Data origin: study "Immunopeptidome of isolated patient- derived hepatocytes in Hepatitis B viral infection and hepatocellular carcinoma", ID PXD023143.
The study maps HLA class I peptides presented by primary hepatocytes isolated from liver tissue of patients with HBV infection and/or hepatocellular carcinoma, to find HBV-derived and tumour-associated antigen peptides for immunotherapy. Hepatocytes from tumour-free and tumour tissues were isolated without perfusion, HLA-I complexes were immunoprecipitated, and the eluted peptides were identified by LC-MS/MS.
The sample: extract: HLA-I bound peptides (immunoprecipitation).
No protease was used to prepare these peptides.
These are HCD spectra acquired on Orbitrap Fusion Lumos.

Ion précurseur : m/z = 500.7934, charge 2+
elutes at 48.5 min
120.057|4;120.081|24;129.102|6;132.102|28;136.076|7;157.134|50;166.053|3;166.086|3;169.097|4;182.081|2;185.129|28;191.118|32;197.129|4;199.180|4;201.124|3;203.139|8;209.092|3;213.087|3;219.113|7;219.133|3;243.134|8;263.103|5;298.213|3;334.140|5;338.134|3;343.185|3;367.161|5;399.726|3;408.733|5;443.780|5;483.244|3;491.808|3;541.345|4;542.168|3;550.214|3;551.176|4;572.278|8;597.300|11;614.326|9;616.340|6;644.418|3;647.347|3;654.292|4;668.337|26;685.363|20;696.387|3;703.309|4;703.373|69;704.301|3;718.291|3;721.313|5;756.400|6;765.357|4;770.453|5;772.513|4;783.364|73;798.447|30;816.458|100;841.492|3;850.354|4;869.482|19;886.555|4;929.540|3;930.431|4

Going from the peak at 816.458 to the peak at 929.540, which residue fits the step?
The gap comes to 113.082. The residue that fits is leucine or isoleucine (L/I), residue mass 113.084.

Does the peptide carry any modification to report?
No reportable modification.

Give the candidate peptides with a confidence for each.
ALISRQEAL
Confidence: 99%
Could also be: none

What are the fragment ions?
y1 (132.10); y2 (203.14); y5 (616.34); y6 (703.37); y7 (816.46); y7++ (408.73); y8 (929.54); b2 (185.13); b3 (298.21); b5 (541.35); b7 (798.45); b7++ (399.73); b8 (869.48); y6-H2O (685.36); y6-H2O++ (343.19); a2 (157.13); a7 (770.45); a8 (841.49); internal IS (201.12)

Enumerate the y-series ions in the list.
y1, y2, y5, y6, y7 and y8.